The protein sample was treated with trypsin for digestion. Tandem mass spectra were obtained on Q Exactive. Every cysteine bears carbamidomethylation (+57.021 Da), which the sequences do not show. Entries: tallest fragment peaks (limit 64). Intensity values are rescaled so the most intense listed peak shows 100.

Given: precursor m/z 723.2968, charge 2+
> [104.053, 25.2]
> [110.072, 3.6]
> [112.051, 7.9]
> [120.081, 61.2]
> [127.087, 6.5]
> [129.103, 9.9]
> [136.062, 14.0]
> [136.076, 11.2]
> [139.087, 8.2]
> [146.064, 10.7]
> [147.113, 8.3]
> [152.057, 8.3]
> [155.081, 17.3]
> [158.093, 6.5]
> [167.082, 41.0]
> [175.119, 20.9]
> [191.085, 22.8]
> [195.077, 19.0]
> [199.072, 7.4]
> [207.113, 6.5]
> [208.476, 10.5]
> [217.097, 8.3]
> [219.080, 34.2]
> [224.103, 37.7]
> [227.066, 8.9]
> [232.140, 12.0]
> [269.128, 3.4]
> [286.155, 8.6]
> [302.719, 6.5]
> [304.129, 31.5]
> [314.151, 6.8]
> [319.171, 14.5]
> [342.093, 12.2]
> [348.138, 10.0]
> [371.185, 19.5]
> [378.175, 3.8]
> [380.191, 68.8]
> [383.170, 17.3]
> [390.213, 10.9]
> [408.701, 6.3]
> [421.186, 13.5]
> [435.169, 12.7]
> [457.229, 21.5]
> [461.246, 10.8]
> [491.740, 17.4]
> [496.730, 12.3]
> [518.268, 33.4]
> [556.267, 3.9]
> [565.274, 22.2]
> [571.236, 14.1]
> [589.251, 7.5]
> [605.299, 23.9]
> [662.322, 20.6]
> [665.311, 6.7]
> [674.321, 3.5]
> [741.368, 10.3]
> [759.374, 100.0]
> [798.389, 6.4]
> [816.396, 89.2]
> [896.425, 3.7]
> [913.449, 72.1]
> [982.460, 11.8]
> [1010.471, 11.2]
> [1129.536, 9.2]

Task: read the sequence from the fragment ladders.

Precursor m/z 723.2968 at 2+ works out to 1444.579 Da neutral mass.

y ladder, starting at 19.018 for water plus a proton, read from the C-terminus:
y1 175.119: +156.101 = R
y2 232.140: +57.021 = G
y3 319.171: +87.031 = S
y4 390.213: +71.042 = A
y5 461.246: +71.033 = A
y6 518.268: +57.022 = G
y7 605.299: +87.031 = S
y8 662.322: +57.023 = G
y9 759.374: +97.052 = P
y10 816.396: +57.022 = G
y11 913.449: +97.053 = P
Difference between MH+ and the last y ion: 532.14 = an open gap

Combined: [gap 532.14]PGPGSGAASGR. These steps give only the mass of each gap.

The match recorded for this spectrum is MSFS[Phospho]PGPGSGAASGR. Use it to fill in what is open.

532.14: MSFS[Phospho], 532.139 by calculation
Whole peptide: calculated 1444.581 Da, measured 1444.579.

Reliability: 0.99
Annotation: 759.374 is y9, 816.396 is y10, 913.449 is y11, 380.191 is y9(2+), 120.081 is Imm-F, 219.080 is b2, 518.268 is y6, 104.053 is Imm-M, 605.299 is y7, 191.085 is a2, 565.274 is y13-H3PO4(2+), 457.229 is y11(2+), 175.119 is y1, 662.322 is y8, 371.185 is y9-H2O(2+), 491.740 is y12-H3PO4(2+), 155.081 is internal PG, 319.171 is y3, 435.169 is b4-H3PO4, 232.140 is y2, 390.213 is y4, 461.246 is y5, 741.368 is y9-H2O, 348.138 is b3-H2O, 1129.536 is y13-H3PO4, 158.093 is y1-NH3, 127.087 is internal PG-CO, 798.389 is y10-H2O, 408.701 is y10(2+), 896.425 is y11-NH3